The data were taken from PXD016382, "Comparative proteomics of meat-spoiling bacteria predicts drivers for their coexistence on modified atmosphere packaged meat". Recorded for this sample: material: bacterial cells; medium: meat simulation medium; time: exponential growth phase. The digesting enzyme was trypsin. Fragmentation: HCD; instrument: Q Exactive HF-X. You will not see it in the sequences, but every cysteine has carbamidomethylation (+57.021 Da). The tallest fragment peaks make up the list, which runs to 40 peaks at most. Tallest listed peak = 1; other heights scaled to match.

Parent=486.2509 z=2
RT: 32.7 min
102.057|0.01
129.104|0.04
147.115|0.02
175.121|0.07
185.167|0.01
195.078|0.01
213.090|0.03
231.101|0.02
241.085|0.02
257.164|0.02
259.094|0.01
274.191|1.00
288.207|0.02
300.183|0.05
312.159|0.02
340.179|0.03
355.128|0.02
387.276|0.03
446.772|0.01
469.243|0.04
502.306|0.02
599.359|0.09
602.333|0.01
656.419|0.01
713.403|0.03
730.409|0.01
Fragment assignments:
102.057 → a1
175.121 → y1
231.101 → a2
241.085 → b2-H2O
259.094 → b2
288.207 → y2
300.183 → y5++
312.159 → internal-PDV
355.128 → b3-H2O
387.276 → y3
502.306 → y4
599.359 → y5
713.403 → y6
Interpretation: EENPDVLR
P(correct): 99%
Modified residues: none; Theoretical neutral mass: 970.4720 Da; Matched intensity: 25%; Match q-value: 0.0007; Order not fixed by the main ion series: none